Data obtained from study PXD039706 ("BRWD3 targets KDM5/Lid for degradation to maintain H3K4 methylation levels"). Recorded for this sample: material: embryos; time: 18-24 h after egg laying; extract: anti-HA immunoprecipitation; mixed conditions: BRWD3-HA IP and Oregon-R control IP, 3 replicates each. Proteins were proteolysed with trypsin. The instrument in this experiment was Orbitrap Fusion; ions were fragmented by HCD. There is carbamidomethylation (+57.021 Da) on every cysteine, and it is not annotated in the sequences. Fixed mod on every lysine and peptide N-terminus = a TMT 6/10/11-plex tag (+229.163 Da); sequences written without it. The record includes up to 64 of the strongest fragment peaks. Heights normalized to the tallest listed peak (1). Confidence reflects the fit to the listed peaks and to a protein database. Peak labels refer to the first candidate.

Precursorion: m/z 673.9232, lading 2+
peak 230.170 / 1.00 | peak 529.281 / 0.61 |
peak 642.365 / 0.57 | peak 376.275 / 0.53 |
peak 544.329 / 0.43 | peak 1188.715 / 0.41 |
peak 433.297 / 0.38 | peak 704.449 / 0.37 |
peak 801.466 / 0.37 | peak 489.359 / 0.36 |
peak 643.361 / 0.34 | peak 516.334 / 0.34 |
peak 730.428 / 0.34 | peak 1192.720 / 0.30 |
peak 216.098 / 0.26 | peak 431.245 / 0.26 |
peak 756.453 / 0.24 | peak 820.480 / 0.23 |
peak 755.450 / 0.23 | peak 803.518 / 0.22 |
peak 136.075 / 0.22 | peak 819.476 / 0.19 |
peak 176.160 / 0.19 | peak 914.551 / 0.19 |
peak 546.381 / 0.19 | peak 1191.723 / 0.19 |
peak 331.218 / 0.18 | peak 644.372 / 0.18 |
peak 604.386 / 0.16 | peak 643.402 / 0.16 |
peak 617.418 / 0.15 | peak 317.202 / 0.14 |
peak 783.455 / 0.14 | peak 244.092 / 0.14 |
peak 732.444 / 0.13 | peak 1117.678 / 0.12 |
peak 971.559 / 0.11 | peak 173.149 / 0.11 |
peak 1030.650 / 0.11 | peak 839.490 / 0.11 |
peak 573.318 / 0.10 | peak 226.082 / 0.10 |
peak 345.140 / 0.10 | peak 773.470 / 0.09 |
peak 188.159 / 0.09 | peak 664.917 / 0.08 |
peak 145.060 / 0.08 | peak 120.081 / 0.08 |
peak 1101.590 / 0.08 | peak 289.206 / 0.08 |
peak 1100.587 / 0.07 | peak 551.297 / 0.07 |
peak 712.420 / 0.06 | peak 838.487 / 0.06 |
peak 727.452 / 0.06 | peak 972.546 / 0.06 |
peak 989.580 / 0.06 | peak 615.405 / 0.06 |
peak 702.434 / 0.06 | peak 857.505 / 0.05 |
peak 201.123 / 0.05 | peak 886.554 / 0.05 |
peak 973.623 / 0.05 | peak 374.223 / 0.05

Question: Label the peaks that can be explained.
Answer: {"376.275": "y(1)+", "433.297": "y(2)+", "546.381": "y(3)+", "617.418": "y(4)+", "704.449": "y(5)+", "803.518": "y(6)+", "973.623": "y(8)+", "1030.650": "y(9)+", "317.202": "b(1)+", "374.223": "b(2)+", "431.245": "b(3)+", "544.329": "b(4)+", "643.402": "b(5)+", "730.428": "b(6)+", "801.466": "b(7)+", "914.551": "b(8)+", "712.420": "b(6)-H2O+", "783.455": "b(7)-H2O+", "289.206": "a(1)+", "516.334": "a(4)+", "615.405": "a(5)+", "702.434": "a(6)+", "773.470": "a(7)+", "886.554": "a(8)+", "664.917": "p-H2O++", "230.170": "cleaved tag"}

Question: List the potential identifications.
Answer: SGGIVSAIGK - high

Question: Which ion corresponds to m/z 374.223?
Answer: The identity of the m/z 374.223 peak is b(2)+: the first 2 residues (SG), charge 1+.